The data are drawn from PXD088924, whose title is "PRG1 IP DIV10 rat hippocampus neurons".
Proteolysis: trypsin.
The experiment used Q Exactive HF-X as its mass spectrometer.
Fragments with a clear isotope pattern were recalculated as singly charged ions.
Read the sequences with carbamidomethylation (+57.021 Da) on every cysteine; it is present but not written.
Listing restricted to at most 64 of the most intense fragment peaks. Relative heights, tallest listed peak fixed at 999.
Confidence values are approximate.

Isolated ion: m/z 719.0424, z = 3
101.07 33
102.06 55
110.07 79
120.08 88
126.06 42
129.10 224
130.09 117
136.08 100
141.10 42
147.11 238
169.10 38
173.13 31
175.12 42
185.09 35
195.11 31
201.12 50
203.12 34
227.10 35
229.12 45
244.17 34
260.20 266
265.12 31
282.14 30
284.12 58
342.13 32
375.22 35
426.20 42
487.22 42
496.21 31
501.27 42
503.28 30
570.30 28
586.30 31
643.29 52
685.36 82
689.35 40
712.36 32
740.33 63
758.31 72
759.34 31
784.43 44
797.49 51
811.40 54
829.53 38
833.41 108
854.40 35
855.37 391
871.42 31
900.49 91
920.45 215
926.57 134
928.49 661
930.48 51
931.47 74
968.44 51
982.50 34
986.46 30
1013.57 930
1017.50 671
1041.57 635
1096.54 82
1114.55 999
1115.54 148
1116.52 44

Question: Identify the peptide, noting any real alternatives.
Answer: SENRVVVSGLPPSGSWQDLK
Estimated confidence: 99%

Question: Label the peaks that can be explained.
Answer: imm(Q) at 101.07; imm(E) at 102.06; y1-H2O at 129.10; y1-NH3 at 130.09; y1 at 147.11; PS internal at 185.09; PP internal at 195.11; DL-CO internal at 201.12; DL internal at 229.12; y2 at 260.20; PPS internal at 282.14; y3 at 375.22; b4 at 487.22; y4 at 503.28; b5 at 586.30; PSGSWQ internal at 643.29; b6 at 685.36; b7 at 784.43; y7 at 833.41; a9 at 900.49; y8 at 920.45; b9 at 928.49; a10 at 1013.57; y9 at 1017.50; b10 at 1041.57; y10-H2O at 1096.54; y10 at 1114.55

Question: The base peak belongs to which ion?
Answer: The peak at m/z 1114.55 belongs to y10, i.e. the last 10 residues (PPSGSWQDLK), charge 1+.

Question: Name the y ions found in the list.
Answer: y1, y2, y3, y4, y7, y8, y9 and y10.